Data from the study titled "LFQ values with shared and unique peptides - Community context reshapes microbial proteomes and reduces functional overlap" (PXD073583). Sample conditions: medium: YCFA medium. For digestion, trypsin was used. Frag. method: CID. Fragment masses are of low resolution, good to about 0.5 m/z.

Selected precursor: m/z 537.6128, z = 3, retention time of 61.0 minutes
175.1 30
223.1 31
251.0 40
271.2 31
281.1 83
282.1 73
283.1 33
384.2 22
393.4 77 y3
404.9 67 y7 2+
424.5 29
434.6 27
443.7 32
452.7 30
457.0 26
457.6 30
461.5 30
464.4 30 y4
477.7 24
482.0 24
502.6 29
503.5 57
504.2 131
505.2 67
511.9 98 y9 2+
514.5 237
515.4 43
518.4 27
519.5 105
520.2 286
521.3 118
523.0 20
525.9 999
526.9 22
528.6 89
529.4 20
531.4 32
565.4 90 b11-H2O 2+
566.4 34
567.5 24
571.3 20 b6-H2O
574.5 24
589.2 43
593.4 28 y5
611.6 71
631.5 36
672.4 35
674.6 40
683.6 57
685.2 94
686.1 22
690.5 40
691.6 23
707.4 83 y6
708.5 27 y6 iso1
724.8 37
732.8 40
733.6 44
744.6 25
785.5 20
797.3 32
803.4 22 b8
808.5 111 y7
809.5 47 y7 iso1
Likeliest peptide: SGTTLETLTNEAFVK
Est. probability: 0.99
Could also be: none
PTMs: none
Chemical formula: C70H115N17O26
Theoretical neutral mass: 1609.8199 Da
Precursor mass error: -2.1 ppm
Matched intensity: 16%
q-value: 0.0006
Precursor neutral mass: 1609.817 Da
Stretches of unproven order: S1-E6, T7-L8, F13-K15